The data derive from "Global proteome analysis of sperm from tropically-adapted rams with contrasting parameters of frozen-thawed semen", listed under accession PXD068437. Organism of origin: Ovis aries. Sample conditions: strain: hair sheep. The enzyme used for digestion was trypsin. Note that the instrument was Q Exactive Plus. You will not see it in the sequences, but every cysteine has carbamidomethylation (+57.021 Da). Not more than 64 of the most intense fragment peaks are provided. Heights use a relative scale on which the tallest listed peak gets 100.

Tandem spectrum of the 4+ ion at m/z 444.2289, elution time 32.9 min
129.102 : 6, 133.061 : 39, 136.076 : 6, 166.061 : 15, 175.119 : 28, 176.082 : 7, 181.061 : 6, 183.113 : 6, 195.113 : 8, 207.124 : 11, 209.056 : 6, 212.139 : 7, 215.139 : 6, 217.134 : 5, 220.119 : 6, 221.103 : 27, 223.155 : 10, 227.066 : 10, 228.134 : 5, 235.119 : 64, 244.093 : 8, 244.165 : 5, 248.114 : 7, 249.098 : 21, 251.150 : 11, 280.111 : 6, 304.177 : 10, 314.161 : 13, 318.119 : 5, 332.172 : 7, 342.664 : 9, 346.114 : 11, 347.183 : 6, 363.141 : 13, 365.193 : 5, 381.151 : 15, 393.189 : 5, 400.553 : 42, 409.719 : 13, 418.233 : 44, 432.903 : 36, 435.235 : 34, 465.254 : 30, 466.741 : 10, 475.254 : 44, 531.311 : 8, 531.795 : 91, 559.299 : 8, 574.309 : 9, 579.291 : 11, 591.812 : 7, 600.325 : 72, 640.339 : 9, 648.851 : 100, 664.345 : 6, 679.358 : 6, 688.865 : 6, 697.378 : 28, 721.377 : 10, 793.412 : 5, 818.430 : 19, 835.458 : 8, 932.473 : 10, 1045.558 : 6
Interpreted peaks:
* 175.12 = y1
* 435.24 = y3
* 835.46 = y6
* 418.23 = y6^2
* 475.25 = y7^2
* 531.80 = y8^2
* 600.33 = y9^2
* 400.55 = y9^3
* 648.85 = y10^2
* 432.90 = y10^3
* 697.38 = y11^2
* 465.25 = y11^3
* 244.09 = b2
* 381.15 = b3
* 574.31 = y4-NH3
* 721.38 = y5-NH3
* 818.43 = y6-NH3
* 409.72 = y6-NH3^2
* 932.47 = y7-NH3
* 466.74 = y7-NH3^2
* 1045.56 = y8-NH3
* 591.81 = y9-NH3^2
* 640.34 = y10-NH3^2
* 688.87 = y11-NH3^2
* 227.07 = b2-NH3
* 363.14 = b3-H2O
* 195.11 = internal-PP
* 207.12 = internal-HP-CO
* 223.16 = internal-HL-CO
* 228.13 = internal-LN
* 235.12 = internal-HP
* 251.15 = internal-HL
* 304.18 = internal-FR
* 332.17 = internal-HPP
* 365.19 = internal-HLN
* 559.30 = internal-PPHLN
* 136.08 = immonium Y
Possible sequences:
1) DQHPPHLNPFRPYR | confident, 99%
Mods: none
Monoisotopic mass: 1772.8859 Da
Bond coverage: 9 of 13
Precursor neutral mass: 1772.886 Da